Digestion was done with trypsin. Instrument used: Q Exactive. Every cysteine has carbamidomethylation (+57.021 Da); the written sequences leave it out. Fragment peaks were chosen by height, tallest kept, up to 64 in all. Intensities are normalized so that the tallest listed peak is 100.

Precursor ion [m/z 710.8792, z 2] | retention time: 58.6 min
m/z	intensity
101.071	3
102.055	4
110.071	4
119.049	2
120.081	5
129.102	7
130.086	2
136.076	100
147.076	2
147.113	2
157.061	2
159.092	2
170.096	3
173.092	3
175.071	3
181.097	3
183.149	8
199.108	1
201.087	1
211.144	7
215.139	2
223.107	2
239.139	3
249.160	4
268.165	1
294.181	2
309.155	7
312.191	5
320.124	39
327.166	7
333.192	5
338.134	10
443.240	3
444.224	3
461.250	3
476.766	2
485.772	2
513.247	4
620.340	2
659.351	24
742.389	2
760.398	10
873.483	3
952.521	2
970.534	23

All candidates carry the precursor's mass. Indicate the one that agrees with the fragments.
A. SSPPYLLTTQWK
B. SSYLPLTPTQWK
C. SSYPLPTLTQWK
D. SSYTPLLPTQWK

B, SSYLPLTPTQWK.

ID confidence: almost certain
Explained peaks: immonium Q = 101.071, y1-H2O = 129.102, y1-NH3 = 130.086, immonium Y = 136.076, a2 = 147.076, y1 = 147.113, b2-H2O = 157.061, immonium W = 159.092, b2 = 175.071, int(TP-H2O) = 181.097, int(LP-CO) = 183.149, int(TP) = 199.108, int(LP) = 211.144, int(LT) = 215.139, int(PLT-H2O) = 294.181, int(PTQ-H2O) = 309.155, int(PLT) = 312.191, b3-H2O = 320.124, int(PTQ) = 327.166, y2 = 333.192, b3 = 338.134, y3-H2O = 443.240, y3-NH3 = 444.224, y3 = 461.250, y8-H2O++ = 476.766, y8++ = 485.772, int(PTQW) = 513.247, y5 = 659.351, y6-H2O = 742.389, y6 = 760.398, y7 = 873.483, y8-H2O = 952.521, y8 = 970.534